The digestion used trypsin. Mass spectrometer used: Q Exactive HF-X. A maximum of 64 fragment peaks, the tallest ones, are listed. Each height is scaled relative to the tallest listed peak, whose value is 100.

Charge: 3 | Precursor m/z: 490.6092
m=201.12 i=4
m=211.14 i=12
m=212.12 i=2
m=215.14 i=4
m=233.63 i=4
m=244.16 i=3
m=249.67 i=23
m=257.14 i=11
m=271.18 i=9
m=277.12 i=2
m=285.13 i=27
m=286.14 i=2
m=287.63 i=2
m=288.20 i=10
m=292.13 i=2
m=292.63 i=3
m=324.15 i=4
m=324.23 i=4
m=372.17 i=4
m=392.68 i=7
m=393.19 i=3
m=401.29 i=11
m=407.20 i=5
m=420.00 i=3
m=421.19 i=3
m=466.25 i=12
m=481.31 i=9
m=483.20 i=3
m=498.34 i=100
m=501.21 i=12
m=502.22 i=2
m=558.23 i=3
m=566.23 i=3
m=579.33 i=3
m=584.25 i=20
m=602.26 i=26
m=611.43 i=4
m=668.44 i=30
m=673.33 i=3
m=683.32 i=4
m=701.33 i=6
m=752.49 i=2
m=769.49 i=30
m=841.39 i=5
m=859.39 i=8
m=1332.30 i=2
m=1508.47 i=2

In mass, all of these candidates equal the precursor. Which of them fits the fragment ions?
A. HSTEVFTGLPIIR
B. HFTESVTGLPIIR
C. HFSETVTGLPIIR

(C)

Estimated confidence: confident
Identified fragments: {"498.34": "y4", "668.44": "y6", "769.49": "y7", "285.13": "b2", "602.26": "b5", "249.67": "y4++", "584.25": "b5-H2O", "501.21": "b4", "257.14": "a2", "401.29": "y3", "288.20": "y2", "271.18": "y2-NH3", "481.31": "y4-NH3", "859.39": "b8", "392.68": "b7-H2O++", "701.33": "b6", "841.39": "b8-H2O", "683.32": "b6-H2O", "372.17": "b3", "611.43": "y5", "324.23": "internal-LPI", "292.63": "b5-H2O++", "673.33": "a6", "421.19": "b8-H2O++", "483.20": "b4-H2O"}